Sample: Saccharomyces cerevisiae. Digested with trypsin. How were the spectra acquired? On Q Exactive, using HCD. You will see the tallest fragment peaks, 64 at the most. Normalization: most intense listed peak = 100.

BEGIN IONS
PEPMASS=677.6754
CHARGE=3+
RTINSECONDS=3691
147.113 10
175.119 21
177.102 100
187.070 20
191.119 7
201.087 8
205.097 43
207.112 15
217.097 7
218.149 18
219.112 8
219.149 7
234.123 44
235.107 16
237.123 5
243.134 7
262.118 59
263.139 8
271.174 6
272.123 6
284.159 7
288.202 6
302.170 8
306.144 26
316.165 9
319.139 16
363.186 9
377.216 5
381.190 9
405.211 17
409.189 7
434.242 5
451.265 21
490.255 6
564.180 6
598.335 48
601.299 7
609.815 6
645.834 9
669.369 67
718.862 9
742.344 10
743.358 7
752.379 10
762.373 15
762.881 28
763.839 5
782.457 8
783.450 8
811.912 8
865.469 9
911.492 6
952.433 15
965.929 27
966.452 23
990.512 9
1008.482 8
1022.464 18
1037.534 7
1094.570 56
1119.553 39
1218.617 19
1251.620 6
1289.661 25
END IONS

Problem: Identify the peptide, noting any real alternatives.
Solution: GFGFVSFAVEDDTKEALAK, 99%

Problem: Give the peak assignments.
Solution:
* 177.102 = a2
* 262.118 = b3
* 234.123 = a3
* 205.097 = b2
* 1119.553 = y10
* 306.144 = int SFA
* 1289.661 = y12
* 1218.617 = y11
* 218.149 = y2
* 405.211 = int VSFA
* 762.373 = y14++
* 147.113 = y1
* 742.344 = b7
* 990.512 = y9
* 718.862 = y13++
* 381.190 = a4
* 811.912 = y15++
* 409.189 = b4
* 601.299 = y11-NH3++
* 609.815 = y11++
Another precursor seems to contribute: NFGATLEFITDK, charge 2, m/z 678.35; its peaks: b3 319.139, y3 363.186, y6 752.379, y7 865.469, y10 1094.570